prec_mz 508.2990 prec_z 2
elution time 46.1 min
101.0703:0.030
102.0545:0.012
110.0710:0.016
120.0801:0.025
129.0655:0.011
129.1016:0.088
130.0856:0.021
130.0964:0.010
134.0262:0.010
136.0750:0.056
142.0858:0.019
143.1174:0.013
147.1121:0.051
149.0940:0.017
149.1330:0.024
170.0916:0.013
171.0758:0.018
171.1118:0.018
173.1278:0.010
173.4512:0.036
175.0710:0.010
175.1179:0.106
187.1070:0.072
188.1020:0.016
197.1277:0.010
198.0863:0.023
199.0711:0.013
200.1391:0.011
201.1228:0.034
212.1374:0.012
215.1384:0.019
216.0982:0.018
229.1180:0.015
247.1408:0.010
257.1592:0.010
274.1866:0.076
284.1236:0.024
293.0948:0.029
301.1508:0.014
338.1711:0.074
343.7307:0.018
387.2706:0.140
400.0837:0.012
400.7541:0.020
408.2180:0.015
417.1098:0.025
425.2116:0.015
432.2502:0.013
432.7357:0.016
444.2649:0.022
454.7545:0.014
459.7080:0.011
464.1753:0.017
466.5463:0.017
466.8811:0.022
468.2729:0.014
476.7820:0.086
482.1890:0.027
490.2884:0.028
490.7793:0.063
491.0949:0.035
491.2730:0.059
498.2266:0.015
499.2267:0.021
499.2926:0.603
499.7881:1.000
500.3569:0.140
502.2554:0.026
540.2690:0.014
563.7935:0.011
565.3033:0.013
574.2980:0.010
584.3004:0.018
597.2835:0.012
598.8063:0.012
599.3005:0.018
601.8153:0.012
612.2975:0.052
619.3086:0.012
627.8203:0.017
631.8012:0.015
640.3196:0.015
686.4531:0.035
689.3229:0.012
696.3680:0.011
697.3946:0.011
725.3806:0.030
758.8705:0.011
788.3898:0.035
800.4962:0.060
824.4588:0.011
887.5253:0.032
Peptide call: QSNK(cm)LIVR
How sure: likely
Also possible: none in contention
Marked peaks: 101.0703 is a1 | 175.1179 is y1 | 188.1020 is a2 | 198.0863 is b2-H2O | 199.0711 is b2-NH3 | 216.0982 is b2 | 257.1592 is y2-NH3 | 274.1866 is y2 | 301.1508 is int NK(cm) | 343.7307 is y5 2+ | 387.2706 is y3 | 400.7541 is y6 2+ | 444.2649 is y7 2+ | 498.2266 is b4-H2O | 499.2926 is parent-H2O 2+ | 499.7881 is parent-NH3 2+ | 500.3569 is y4 | 612.2975 is b5-NH3 | 686.4531 is y5 | 725.3806 is b6-NH3 | 800.4962 is y6 | 824.4588 is b7-NH3 | 887.5253 is y7

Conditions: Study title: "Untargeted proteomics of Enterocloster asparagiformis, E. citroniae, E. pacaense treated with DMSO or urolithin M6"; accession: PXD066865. Sample conditions: material: cell lysate; treatment: vehicle (DMSO); time: 4 h. The digest was prepared with trypsin. Data acquired on Orbitrap Fusion.